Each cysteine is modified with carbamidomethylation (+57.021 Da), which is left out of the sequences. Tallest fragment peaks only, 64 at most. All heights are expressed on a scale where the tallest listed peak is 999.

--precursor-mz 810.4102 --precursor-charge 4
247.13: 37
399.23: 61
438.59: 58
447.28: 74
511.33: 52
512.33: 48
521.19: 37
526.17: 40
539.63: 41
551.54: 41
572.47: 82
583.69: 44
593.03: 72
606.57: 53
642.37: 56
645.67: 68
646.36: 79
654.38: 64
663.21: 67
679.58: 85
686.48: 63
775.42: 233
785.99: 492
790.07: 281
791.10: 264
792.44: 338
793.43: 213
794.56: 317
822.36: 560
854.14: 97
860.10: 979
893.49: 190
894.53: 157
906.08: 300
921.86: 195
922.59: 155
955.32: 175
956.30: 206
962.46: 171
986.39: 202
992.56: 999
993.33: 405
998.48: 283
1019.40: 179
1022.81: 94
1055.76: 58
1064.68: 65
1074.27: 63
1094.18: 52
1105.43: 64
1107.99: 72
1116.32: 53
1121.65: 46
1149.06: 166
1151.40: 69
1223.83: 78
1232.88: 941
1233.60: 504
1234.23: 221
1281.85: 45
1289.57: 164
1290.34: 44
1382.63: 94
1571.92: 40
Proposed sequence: VM[Oxidation]QTWLPASTALLEM[Oxidation]MIFHLPSPHTAQR
Confidence: tentative
Next best: VM[Oxidation]QTWLPASTALLEMM[Oxidation]IFHLPSPHTAQR [tentative]
The site of the modification is ambiguous.
Protein match: Elongation factor 2 (LOS1, Q9ASR1)
Location: 321-348
Species: Arabidopsis thaliana
Peaks accounted for (first sequence): 247.13: b2, 447.28: y8^2+, 572.47: y10^2+, 775.42: b6, 790.07: y21^3+, 822.36: y22^3+, 860.10: y23^3+, 893.49: y8, 906.08: y15^2+, 921.86: y24^3+, 962.46: y16^2+, 998.48: y26^3+, 1019.40: y17^2+, 1105.43: y19^2+, 1149.06: y20^2+, 1223.83: y22-H2O^2+, 1232.88: y22^2+, 1289.57: y23^2+, 1382.63: b24^2+ or y24^2+

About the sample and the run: The sample material stems from Arabidopsis thaliana. The digestion used trypsin. Instrument of acquisition: LTQ Orbitrap Velos. Fragment masses are of low resolution, good to about 0.5 m/z.